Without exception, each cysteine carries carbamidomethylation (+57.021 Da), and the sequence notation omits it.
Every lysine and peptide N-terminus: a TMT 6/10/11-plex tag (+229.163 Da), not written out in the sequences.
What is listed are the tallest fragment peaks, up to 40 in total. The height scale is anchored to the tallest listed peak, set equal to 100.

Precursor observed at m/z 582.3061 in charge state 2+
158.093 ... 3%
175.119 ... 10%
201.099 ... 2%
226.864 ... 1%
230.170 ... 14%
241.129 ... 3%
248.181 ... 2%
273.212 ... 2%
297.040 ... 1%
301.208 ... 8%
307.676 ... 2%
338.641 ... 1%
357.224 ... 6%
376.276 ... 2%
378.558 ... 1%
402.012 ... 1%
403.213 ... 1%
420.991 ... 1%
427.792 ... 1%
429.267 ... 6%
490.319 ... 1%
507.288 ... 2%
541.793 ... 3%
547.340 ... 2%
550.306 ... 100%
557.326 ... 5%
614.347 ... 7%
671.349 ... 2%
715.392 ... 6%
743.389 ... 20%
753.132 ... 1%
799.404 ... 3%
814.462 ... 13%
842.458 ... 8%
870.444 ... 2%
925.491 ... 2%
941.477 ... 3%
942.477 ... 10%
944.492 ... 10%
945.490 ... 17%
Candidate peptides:
1. AQQGEVM(ox)R - confident
Mods: oxidation on M7
Molecular formula: C44[13C]4H83N14[15N]O16S
Intensity explained: 75%
Backbone bonds with an ion: 7 of 7
Taxon: Homo sapiens
Order taken from the database: none
Peak annotations:
175.119  y1 +R
301.208  b1 +A
429.267  b2 +Q
557.326  b3 +Q
614.347  b4 +G
743.389  b5 +E
842.458  b6 +V
158.093  y1-NH3
357.224  y3-CH4SO
403.213  y3-H2O
671.349  y6-CH4SO
799.404  y7-CH4SO
925.491  b7-CH4SO
273.212  a1
715.392  a5
814.462  a6
550.306  precursor-CH4SO(2+)
230.170  intact tag

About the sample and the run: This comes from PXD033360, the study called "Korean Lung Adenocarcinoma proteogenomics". The sample under study is from Homo sapiens. Recorded for this sample: material: lung tissue; clinical group: never-smoker lung adenocarcinoma without EGFR or ALK alteration; extract: tryptic peptides, high-pH reversed-phase fraction, global proteome; fraction: 18. The proteins were cleaved with trypsin. MS2 spectra: HCD, acquired on Q Exactive.